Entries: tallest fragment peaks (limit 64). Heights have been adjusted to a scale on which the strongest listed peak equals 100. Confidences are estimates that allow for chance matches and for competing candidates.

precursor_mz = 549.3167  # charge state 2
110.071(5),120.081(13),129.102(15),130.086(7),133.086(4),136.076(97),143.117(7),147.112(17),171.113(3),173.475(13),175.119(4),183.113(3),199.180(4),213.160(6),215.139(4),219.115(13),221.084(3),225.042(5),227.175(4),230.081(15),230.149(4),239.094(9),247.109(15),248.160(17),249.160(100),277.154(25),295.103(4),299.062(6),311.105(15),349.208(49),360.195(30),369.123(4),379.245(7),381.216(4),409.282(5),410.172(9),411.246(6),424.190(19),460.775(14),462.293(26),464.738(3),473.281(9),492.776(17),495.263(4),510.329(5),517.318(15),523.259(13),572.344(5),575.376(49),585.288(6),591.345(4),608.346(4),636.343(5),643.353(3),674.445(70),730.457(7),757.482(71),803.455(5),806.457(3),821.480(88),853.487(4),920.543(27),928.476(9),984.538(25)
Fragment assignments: 129.102 = y1-H2O; 130.086 = y1-NH3; 136.076 = Y immonium; 147.112 = y1; 199.180 = internal LI-CO; 213.160 = internal VL; 215.139 = internal IT; 219.115 = internal M(ox)V-CO; 227.175 = internal LI; 230.149 = y2-H2O; 247.109 = internal M(ox)V; 248.160 = y2; 249.160 = a2; 277.154 = b2; 311.105 = internal YM(ox); 349.208 = y3; 360.195 = b3-CH4SO; 379.245 = y7-CH4SO^2+; 410.172 = internal YM(ox)V; 411.246 = y7^2+; 424.190 = b3; 460.775 = y8-CH4SO^2+; 462.293 = y4; 473.281 = internal M(ox)VLI; 492.776 = y8^2+; 495.263 = a4; 517.318 = p-CH4SO^2+; 523.259 = b4; 572.344 = b5-CH4SO; 575.376 = y5; 608.346 = a5; 636.343 = b5; 674.445 = y6; 757.482 = y7-CH4SO; 821.480 = y7; 920.543 = y8-CH4SO; 984.538 = y8
Leading candidate: LYM(ox)VLITTK (very strong, 99%)
Modifications: oxidation on M3 | Calculated monoisotopic mass: 1096.6202 Da | Mass error: -1.2 ppm | Explained intensity: 85% | Backbone bonds with an ion: 8 of 8 | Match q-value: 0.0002 | Order not fixed by the main ion series: none

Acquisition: In terms of species, the sample is from Mus musculus. Experimental condition: material: liver tissue; health: hepatocellular carcinoma. Proteins were cut into peptides with trypsin. Acquisition: HCD on Orbitrap Fusion.